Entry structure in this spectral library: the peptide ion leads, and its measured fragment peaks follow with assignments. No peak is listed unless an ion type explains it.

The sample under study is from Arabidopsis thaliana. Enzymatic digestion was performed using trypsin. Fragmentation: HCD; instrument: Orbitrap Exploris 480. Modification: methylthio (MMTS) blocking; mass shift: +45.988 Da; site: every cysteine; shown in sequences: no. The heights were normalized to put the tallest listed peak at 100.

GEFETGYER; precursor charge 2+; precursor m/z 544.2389
120.0810|100 = immonium F
136.0760|5 = immonium Y
158.0928|2 = y1-17
159.0768|33 = a2
175.1194|14 = y1
187.0718|33 = b2
213.0875|2 = internal ET-18
221.0923|1 = internal GY
231.0980|1 = internal ET
249.1240|24 = internal EF-28
259.1084|2 = internal EF-18
277.1189|22 = internal EF
287.1357|3 = y2-17
293.1143|1 = internal YE
304.1629|4 = y2
313.1516|1 = y5^2+
316.1316|2 = b3-18
322.1405|1 = internal TGY
334.1404|8 = b3
360.1562|2 = internal FET-18
378.1659|2 = internal FET
435.1882|2 = a4
442.2021|7 = y7-18^2+
450.1996|1 = y3-17
463.1833|1 = b4
467.2263|7 = y3
507.2204|2 = y4-17
524.2473|39 = y4
535.2335|3 = parent-18^2+
607.2854|4 = y5-18
608.2682|2 = y5-17
625.2953|94 = y5
736.3272|16 = y6-18
754.3381|54 = y6
883.3963|5 = y7-18
901.4067|52 = y7
Estimated confidence: 99%

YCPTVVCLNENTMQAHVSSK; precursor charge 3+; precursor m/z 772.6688
129.1025|14 = y1-18
130.0867|6 = y1-17
136.0760|100 = immonium Y
147.1131|11 = y1
171.1133|29 = internal PT-28
171.1499|10 = internal VV-28
173.1293|10 = internal TV-28
181.0977|43 = internal PT-18
199.1082|37 = internal PT
199.1449|7 = internal VV
201.1241|11 = internal TV
216.0984|6 = internal NT
221.0784|6 = internal VC-28
234.1452|14 = y2
235.0943|8 = internal CL-28
244.0930|8 = internal NE
249.0732|10 = internal VC
263.0893|7 = internal CL
280.1662|36 = internal PTV-18
285.0734|70 = a2
298.1767|36 = internal PTV
313.0688|16 = b2
321.1778|45 = y3
348.1422|8 = internal VVC
397.2457|21 = internal PTVV
420.2464|22 = y4
447.1750|7 = internal CPTV
546.2424|14 = internal PTVVC
557.3052|31 = y5
628.3435|33 = y6
659.3279|6 = internal PTVVCL
673.3138|9 = y12^2+
721.3483|8 = y13-17^2+
729.8533|7 = y13^2+
739.3804|8 = y7-17
756.4055|24 = y7
795.8445|9 = y14-17^2+
804.3560|17 = y14^2+
845.3759|9 = y15-17^2+
853.8887|19 = y15^2+
887.4437|34 = y8
903.4199|11 = y16^2+
988.4901|23 = y9
1085.5077|6 = y10-17
1102.5336|30 = y10
1213.5647|7 = y11-18
1231.5702|18 = y11
1328.6002|8 = y12-17
1345.6178|29 = y12
1458.7002|12 = y13
1607.7023|19 = y14
1706.7754|8 = y15
Estimated confidence: 99%

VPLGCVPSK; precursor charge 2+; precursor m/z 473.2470
129.1023|18 = y1-18
130.0867|11 = y1-17
147.1130|18 = y1
169.1339|21 = a2
171.1144|4 = internal LG
183.1497|43 = internal PL-28
197.1291|18 = b2
211.1447|25 = internal PL
234.1466|7 = y2
331.1985|60 = y3
414.7081|5 = y8-18^2+
423.7150|100 = y8^2+
430.2662|5 = y4
516.2325|17 = b5
636.2863|73 = y6
749.3694|56 = y7
846.4233|21 = y8
Estimated confidence: 99%